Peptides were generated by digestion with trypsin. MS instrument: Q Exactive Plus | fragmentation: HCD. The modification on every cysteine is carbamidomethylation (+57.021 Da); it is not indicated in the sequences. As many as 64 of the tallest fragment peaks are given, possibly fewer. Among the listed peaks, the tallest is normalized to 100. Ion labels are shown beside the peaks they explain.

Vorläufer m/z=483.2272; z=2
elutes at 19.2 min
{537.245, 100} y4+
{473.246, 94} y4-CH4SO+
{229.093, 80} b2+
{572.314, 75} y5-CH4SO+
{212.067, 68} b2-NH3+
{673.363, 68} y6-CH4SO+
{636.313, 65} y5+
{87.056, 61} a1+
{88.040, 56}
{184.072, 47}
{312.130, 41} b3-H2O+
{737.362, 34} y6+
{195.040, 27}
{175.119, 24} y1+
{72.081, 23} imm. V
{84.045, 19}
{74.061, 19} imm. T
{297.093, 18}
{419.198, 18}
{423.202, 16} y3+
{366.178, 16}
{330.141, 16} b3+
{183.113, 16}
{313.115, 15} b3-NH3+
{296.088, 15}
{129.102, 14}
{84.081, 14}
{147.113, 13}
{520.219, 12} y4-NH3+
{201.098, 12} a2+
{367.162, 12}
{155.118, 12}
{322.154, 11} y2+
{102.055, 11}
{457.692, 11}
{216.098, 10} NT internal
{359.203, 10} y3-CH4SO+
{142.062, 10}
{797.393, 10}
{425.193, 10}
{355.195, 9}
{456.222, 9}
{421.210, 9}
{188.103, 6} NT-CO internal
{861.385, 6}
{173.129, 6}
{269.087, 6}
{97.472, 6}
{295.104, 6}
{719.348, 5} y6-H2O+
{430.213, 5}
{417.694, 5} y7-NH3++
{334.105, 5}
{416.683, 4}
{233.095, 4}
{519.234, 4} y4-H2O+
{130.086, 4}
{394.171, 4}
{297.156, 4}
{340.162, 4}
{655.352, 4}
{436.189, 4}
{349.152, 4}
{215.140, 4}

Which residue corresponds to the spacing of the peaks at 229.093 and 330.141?
Taking the difference yields 101.048, in agreement with threonine (T), residue mass 101.048.

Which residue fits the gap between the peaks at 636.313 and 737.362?
The difference is 101.049, which corresponds to threonine (T), residue mass 101.048.

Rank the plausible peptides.
NNTVNTM[+15.9949]R (0.99)

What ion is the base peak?
The identity of the m/z 537.245 peak is y4+: the last 4 residues (NTMR), charge 1+.

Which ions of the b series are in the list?
b2 and b3.

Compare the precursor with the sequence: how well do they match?
Referenced to the computed m/z of 483.2271, the error is +0.2 ppm.